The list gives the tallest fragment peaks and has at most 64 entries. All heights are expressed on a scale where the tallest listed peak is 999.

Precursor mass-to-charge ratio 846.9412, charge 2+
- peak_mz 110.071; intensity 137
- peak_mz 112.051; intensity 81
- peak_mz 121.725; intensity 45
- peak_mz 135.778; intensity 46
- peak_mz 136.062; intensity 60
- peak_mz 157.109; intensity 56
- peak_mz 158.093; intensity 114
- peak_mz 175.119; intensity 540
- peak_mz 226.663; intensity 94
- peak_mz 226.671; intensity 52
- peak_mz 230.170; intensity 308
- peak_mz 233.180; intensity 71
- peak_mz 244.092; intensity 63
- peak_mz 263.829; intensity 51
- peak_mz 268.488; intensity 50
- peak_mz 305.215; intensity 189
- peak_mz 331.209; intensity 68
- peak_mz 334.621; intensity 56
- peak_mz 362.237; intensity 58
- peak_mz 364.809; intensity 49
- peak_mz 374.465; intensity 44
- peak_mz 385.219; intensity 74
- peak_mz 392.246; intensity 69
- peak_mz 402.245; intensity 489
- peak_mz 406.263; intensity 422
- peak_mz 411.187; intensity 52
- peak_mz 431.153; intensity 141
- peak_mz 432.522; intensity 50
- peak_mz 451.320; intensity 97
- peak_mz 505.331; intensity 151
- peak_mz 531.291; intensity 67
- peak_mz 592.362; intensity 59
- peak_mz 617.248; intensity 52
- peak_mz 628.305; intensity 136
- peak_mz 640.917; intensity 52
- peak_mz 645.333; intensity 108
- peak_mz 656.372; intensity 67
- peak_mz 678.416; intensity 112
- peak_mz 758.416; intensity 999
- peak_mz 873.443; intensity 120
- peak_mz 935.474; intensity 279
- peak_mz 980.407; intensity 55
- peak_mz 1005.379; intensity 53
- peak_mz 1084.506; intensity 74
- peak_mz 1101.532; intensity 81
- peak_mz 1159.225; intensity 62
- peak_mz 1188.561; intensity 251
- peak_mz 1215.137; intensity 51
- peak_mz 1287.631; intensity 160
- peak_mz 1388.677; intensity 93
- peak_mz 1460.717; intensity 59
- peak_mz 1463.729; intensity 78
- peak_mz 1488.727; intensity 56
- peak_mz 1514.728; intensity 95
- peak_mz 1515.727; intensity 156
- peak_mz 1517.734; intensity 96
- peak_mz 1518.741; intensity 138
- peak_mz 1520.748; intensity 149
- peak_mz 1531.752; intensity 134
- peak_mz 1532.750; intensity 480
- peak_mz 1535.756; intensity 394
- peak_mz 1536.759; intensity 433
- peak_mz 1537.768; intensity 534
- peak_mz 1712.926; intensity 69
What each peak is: 157.109 y(1)-H2O, 158.093 y(1)-NH3, 175.119 y(1), 244.092 internal NE, 305.215 whole tag, 331.209 y(3), 385.219 y(4)-NH3, 402.245 y(4), 406.263 b(1), 431.153 internal SNND, 505.331 b(2), 531.291 y(5), 592.362 b(3), 628.305 y(6)-NH3, 645.333 y(6), 758.416 y(7), 873.443 y(8), 935.474 b(6), 1084.506 y(10)-NH3, 1101.532 y(10), 1188.561 y(11), 1287.631 y(12)
Suggested sequence: [+304.2071]-TVSNNDINEAGVR
Confidence: 99%
Mass error: -5.0 ppm | Explained intensity: 48% | Cleavages seen: 10 of 12 | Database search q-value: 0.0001 | Protein: Ribonuclease inhibitor (RNH1, P13489) | Residues: 176-188 | Protein's organism: Homo sapiens | Termini: one end was not made by the enzyme | Order not shown by the fragments: G11-V12

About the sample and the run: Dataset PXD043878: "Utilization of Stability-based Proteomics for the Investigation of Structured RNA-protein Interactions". Sample: Homo sapiens. Conditions of this sample: strain: LNCaP; material: nuclear lysate. The enzyme used for digestion was trypsin. Note that the data were acquired on Orbitrap Exploris 480 with HCD fragmentation.